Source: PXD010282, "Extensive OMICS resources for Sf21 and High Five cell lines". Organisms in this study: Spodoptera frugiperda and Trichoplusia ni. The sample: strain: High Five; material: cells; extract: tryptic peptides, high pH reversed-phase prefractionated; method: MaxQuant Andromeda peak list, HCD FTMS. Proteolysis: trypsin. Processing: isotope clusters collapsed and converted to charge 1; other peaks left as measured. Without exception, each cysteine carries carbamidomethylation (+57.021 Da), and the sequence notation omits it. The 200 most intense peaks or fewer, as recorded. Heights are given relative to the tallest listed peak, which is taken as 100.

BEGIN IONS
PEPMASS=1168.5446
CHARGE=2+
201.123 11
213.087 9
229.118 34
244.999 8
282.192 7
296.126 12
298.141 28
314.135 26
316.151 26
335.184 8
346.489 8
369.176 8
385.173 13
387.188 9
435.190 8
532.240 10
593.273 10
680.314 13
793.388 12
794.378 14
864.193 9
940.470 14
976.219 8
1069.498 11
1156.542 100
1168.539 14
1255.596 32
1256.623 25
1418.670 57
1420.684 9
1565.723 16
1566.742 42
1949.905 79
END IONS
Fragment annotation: y5 = 593.273 | y6 +S = 680.314 | y7 +L = 793.388 | y8 +F = 940.470 | y9 +E = 1069.498 | y10 +S = 1156.542 | y11 +V = 1255.596 | y12 +Y = 1418.670 | y13 +F = 1565.723 | y17 = 1949.905 | b2 +VE = 229.118 | b3 +S = 316.151 | b4 +A = 387.188 | b3-H2O = 298.141 | b4-H2O = 369.176 | a2 = 201.123 | prec 2+ = 1168.539 | int(PD) = 213.087 | int(PDT-H2O) = 296.126 | int(PDT) = 314.135 | int(ESAP) = 385.173 | int(DTAF) = 435.190 | int(PDTAF) = 532.240
What it could be:
- VESAPDTAFYVSEFLSTSEEK [99%]
Elemental formula: C104H154N22O39 | Calculated monoisotopic mass: 2335.0744 Da | Mass error: +0.1 ppm | Matched intensity: 80% | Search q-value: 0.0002 | Protein match: Alpha-ketoglutarate-dependent dioxygenase alkB homolog 6 (LOC113505795, A0A7E5WVV5) | Position in protein: 13-33 | Order taken from the database: V1-E2, P5-A8, T17-K21